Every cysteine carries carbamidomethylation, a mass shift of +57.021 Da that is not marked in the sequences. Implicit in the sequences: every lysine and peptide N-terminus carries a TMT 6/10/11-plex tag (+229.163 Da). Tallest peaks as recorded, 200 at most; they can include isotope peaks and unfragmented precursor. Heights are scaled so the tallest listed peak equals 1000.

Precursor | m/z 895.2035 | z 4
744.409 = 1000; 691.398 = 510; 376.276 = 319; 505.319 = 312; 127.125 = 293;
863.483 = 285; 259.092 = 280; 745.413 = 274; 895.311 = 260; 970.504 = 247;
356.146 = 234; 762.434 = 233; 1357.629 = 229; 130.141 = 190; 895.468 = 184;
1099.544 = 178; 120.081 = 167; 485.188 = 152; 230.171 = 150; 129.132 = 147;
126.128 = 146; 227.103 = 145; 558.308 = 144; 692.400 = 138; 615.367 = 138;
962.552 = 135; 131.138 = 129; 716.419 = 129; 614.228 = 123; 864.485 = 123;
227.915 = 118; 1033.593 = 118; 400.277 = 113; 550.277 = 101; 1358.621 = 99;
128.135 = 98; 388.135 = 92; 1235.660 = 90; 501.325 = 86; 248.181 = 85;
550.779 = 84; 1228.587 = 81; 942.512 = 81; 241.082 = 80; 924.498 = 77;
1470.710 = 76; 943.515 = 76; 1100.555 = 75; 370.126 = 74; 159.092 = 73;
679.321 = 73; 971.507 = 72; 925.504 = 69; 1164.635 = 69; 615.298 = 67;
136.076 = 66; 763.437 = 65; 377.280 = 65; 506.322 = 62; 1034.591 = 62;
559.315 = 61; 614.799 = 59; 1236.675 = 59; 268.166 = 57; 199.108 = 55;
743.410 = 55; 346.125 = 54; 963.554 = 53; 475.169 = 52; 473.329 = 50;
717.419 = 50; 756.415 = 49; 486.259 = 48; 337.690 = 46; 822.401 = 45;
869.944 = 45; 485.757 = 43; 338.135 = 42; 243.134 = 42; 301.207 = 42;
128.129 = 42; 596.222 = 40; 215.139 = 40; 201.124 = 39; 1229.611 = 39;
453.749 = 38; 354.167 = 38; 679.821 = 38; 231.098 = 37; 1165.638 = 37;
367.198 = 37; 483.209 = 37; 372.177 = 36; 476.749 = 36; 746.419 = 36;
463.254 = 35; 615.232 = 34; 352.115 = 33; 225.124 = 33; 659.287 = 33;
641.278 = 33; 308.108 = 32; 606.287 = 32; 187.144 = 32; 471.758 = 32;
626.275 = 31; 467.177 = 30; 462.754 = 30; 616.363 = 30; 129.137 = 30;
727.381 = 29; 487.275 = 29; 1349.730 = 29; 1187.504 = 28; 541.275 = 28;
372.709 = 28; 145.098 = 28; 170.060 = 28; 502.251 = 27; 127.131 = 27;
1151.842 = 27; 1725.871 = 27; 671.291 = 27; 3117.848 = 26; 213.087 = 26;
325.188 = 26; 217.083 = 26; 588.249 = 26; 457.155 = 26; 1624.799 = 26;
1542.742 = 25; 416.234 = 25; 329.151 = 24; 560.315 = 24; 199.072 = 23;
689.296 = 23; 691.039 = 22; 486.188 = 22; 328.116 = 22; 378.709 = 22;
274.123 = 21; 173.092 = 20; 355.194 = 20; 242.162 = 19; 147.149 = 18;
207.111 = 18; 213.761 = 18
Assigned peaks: 126.128 (reporter ion), 127.125 (reporter ion), 127.131 (reporter ion), 128.129 (reporter ion), 128.135 (reporter ion), 129.132 (reporter ion), 129.137 (reporter ion), 130.141 (reporter ion), 131.138 (reporter ion), 145.098 (AT-CO internal), 159.092 (immonium W), 173.092 (AT internal), 187.144 (TL-CO internal), 199.072 (SE-H2O internal), 199.108 (EP-CO internal), 201.124 (VT internal), 215.139 (TL internal), 217.083 (SE internal), 225.124 (EL-H2O internal), 227.103 (EP internal), 230.171 (tag ion), 231.098 (EE-CO internal), 241.082 (EE-H2O internal), 243.134 (EL internal), 259.092 (EE internal), 274.123 (AMA internal), 301.207 (b1), 328.116 (SEE-H2O internal), 337.690 (y3-NH3(2+)), 338.135 (EPE-H2O internal), 346.125 (SEE internal), 354.167 (EEL-H2O internal), 356.146 (EPE internal), 370.126 (EEE-H2O internal), 372.177 (EEL internal), 376.276 (y1), 377.280 (y1 13C), 388.135 (EEE internal), 400.277 (b2), 473.329 (a3), 475.169 (SEEE internal), 485.188 (EPEE internal), 486.188 (EPEE internal 13C), 501.325 (b3), 505.319 (y2), 506.322 (y2 13C), 614.228 (PEEEE internal), 615.232 (PEEEE internal 13C), 615.367 (b4), 691.398 (y3), 692.400 (y3 13C), 716.419 (a5), 717.419 (a5 13C), 727.381 (b5-NH3), 744.409 (b5), 745.413 (b5 13C), 746.419 (b5 13C2), 762.434 (y4), 763.437 (y4 13C), 863.483 (y5), 864.485 (y5 13C), 942.512 (a7), 943.515 (a7 13C), 962.552 (y6), 963.554 (y6 13C), 970.504 (b7), 971.507 (b7 13C), 1033.593 (y7), 1034.591 (y7 13C), 1099.544 (b8), 1100.555 (b8 13C), 1164.635 (y8), 1165.638 (y8 13C), 1228.587 (b9), 1235.660 (y9), 1357.629 (b10), 1358.621 (b10 13C), 1470.710 (b11), 1624.799 (b13-H2O)
Possible sequences:
#1 AVTNEPEEEELATLSEEEIAMAVTAWEK: 0.99
Formula: C150[13C]8H251N33[15N]2O56S | Calculated mass: 3576.7799 Da | Precursor mass error: +1.4 ppm | Share of listed intensity explained: 73% | Bond coverage: 19 of 27 | From protein: Methionine--tRNA ligase, cytoplasmic (MARS1, P56192) | Location: 215-242 | Protein's organism: Homo sapiens | Residues the ladder does not order: P6-E7, A12-I19

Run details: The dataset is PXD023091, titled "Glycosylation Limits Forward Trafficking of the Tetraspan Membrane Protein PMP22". The biological material was derived from Homo sapiens. Recorded for this sample: strain: HEK293; material: cell lysate; treatment: anti-myc co-immunoprecipitation (PMP22 bait); extract: anti-myc immunoprecipitate; method: TMT 6-plex, MudPIT LC-MS/MS. The digesting enzyme was trypsin. Fragmentation was done with HCD.